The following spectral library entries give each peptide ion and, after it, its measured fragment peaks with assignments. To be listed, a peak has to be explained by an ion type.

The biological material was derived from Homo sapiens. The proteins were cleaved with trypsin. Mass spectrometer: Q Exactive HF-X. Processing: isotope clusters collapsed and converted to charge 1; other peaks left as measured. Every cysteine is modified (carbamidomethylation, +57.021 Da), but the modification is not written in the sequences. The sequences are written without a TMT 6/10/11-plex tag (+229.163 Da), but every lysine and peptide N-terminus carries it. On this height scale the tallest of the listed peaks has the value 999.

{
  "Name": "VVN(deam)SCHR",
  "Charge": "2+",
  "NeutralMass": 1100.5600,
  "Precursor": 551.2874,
  "peak_mz": [110.071, 112.087, 158.093, 175.119, 230.170, 295.152, 301.244, 329.238, 428.308, 542.214, 542.779, 543.335, 559.241, 630.367, 674.268, 762.403, 773.339, 790.398],
  "i": [558, 114, 113, 999, 583, 97, 177, 362, 170, 63, 55, 544, 984, 111, 249, 112, 119, 139],
  "annotation": ["imm. H", "imm. R-NH3", "y1-NH3", "y1", "tag ion", "y2-NH3", "a1", "b1", "b2", "y4-NH3", "parent-NH3++", "b3", "y4", "b4", "y5", "a5", "y6", "b5"]
}
Assignment confidence: 99%